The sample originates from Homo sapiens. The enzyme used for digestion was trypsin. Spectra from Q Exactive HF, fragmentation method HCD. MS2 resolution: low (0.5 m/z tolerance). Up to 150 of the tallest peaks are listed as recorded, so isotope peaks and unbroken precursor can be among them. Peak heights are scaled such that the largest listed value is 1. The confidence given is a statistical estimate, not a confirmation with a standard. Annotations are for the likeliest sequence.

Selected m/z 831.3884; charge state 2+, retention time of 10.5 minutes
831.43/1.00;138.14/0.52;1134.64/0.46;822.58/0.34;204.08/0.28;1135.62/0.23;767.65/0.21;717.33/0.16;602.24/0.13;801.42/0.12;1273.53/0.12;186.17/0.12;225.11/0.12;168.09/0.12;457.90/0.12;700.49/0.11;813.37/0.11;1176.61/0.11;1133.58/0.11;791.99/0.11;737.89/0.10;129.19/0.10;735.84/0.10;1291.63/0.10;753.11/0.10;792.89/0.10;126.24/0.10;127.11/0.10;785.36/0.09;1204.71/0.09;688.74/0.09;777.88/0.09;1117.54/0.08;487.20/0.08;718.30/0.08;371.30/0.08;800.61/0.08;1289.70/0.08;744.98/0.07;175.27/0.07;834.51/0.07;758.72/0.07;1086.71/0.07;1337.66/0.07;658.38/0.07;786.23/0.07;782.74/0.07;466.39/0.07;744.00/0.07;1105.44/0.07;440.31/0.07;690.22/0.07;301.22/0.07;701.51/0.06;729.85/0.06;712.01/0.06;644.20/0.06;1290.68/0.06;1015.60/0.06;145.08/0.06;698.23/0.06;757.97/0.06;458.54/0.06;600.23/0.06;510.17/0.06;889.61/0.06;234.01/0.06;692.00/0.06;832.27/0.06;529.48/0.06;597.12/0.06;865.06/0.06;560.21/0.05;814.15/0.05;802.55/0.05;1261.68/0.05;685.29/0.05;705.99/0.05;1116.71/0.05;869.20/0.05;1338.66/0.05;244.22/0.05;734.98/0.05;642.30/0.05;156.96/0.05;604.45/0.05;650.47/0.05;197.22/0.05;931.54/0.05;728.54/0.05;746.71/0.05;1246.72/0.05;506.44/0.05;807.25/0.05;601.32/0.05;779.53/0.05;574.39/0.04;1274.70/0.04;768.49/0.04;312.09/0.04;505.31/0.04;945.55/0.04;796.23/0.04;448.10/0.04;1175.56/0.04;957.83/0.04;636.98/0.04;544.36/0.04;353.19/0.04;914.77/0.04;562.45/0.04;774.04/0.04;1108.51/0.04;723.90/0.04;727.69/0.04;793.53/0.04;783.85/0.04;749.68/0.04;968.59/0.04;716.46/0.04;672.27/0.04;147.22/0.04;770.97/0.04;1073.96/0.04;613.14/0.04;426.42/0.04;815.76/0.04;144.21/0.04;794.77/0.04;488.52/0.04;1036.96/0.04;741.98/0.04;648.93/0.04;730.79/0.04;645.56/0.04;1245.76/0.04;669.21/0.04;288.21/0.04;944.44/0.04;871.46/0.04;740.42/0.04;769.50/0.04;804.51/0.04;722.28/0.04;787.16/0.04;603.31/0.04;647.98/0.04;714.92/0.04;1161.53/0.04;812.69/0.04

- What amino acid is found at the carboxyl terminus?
  K = lysine.

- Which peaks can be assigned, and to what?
  129.19 y1-H2O
147.22 y1
234.01 y2
244.22 b2
371.30 y3
487.20 b4
529.48 y5
574.39 a5
602.24 b5
603.31 b5 13C
658.38 y6
717.33 b6
718.30 b6 13C
804.51 b7
822.58 precursor-H2O^2+
945.55 y9
1133.58 b10
1175.56 y11
1273.53 b12-H2O or y12-NH3
1291.63 b12

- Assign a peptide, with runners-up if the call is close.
  SRKDDDSLSEASHSK (99%)

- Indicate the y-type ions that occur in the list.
  y1, y2, y3, y5, y6, y9 and y11.